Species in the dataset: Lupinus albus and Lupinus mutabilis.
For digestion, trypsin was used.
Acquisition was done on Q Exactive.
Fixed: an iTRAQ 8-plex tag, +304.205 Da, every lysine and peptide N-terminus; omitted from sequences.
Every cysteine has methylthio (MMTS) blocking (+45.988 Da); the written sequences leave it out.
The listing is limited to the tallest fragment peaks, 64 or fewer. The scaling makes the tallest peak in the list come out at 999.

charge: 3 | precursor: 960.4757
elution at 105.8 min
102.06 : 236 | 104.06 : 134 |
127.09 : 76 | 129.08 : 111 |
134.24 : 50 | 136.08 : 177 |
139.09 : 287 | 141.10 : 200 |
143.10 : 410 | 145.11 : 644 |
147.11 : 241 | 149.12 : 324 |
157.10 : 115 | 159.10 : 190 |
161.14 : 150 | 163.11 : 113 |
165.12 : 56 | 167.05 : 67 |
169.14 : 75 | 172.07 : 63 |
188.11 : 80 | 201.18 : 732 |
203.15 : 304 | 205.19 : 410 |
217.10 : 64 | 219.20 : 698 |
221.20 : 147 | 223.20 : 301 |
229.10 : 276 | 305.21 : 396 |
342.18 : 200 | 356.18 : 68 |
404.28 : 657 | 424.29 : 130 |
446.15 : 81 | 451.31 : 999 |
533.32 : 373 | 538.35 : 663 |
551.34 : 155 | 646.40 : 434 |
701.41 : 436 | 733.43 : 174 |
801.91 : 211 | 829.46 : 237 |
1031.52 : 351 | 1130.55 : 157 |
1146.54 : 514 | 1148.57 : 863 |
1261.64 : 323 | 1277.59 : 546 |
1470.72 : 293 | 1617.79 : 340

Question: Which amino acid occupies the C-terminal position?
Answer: K (lysine).

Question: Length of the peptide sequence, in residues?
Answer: It contains 20 residues.

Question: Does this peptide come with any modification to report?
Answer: No, nothing to report.

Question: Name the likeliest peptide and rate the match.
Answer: VELSDNGELNNLMDSDQYSK (99%)

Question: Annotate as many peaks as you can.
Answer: y1 +K (451.31); y2 +S (538.35); y3 +Y (701.41); y4 +Q (829.46); y6 +SD (1031.52); y7 +D (1146.54); y8 +M (1277.59); b1 +V (404.28); b2 +E (533.32); b3 +L (646.40); b4 +S (733.43); b8 (1148.57); b9 +L (1261.64); b8-H2O (1130.55); internal DSDQ (446.15); imm(Y) (136.08); cleaved tag (305.21)

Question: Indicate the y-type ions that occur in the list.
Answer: y1, y2, y3, y4, y6, y7 and y8.